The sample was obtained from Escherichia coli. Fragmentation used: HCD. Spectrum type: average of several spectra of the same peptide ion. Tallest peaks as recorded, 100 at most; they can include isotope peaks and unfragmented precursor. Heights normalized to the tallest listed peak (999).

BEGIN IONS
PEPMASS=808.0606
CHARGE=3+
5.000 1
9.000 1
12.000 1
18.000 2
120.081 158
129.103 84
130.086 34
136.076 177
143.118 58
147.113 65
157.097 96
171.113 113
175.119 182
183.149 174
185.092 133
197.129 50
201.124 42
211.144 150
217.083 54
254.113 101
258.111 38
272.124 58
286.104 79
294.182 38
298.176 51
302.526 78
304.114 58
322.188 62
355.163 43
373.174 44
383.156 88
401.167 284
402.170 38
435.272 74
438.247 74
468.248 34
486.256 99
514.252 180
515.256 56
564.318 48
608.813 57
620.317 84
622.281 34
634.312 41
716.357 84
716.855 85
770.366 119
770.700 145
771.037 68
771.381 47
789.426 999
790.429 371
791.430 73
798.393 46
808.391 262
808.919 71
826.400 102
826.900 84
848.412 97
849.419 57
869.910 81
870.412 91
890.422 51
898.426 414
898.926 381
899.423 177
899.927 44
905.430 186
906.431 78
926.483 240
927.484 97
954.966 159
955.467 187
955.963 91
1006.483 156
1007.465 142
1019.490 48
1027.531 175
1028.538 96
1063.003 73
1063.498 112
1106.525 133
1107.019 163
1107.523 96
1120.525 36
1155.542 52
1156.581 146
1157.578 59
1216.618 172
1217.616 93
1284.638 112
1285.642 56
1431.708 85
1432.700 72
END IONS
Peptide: IPSSEIGSGYFQETHPQELFR - 99%
PTMs: none
Chemical formula: C109H160N28O35
Matched intensity: 79%
Organism: Escherichia coli
Order not shown by the fragments: G9-Y10, P16-Q17
Fragment matches: 120.081 is Imm-F, 136.076 is Imm-Y, 143.118 is int(IG-CO), 157.097 is int(PS-CO), 171.113 is int(IG), 175.119 is y1+, 183.149 is a2+, 185.092 is int(PS), 211.144 is b2+, 217.083 is int(SE), 254.113 is int(PSS-H2O), 258.111 is int(QE), 272.124 is int(PSS), 286.104 is int(SSE-H2O), 298.176 is b3+, 304.114 is int(SSE), 322.188 is y2+, 355.163 is int(PQE), 401.167 is int(PSSE), 402.170 is int(PSSE) isotope, 435.272 is y3+, 468.248 is int(PQEL), 486.256 is a5+, 514.252 is b5+, 515.256 is b5+ isotope, 564.318 is y4+, 634.312 is y10-NH3++, 716.357 is y11++, 716.855 is y11++ isotope, 770.366 is y20+++, 770.700 is y20+++ isotope, 771.037 is y20+++ 2nd isotope, 771.381 is y20+++ 3rd isotope, 789.426 is y6+, 790.429 is y6+ isotope, 791.430 is y6+ 2nd isotope, 826.400 is y13++, 826.900 is y13++ isotope, 869.910 is y14++, 870.412 is y14++ isotope, 898.426 is y15++, 898.926 is y15++ isotope, 899.423 is y15++ 2nd isotope, 899.927 is y15++ 3rd isotope, 926.483 is y7+, 927.484 is y7+ isotope, 954.966 is y16++, 955.467 is y16++ isotope, 955.963 is y16++ 2nd isotope, 1019.490 is y17++, 1027.531 is y8+, 1028.538 is y8+ isotope, 1063.003 is y18++, 1063.498 is y18++ isotope, 1106.525 is y19++, 1107.019 is y19++ isotope, 1107.523 is y19++ 2nd isotope, 1120.525 is b11-H2O+, 1156.581 is y9+, 1157.578 is y9+ isotope, 1284.638 is y10+, 1285.642 is y10+ isotope, 1431.708 is y11+, 1432.700 is y11+ isotope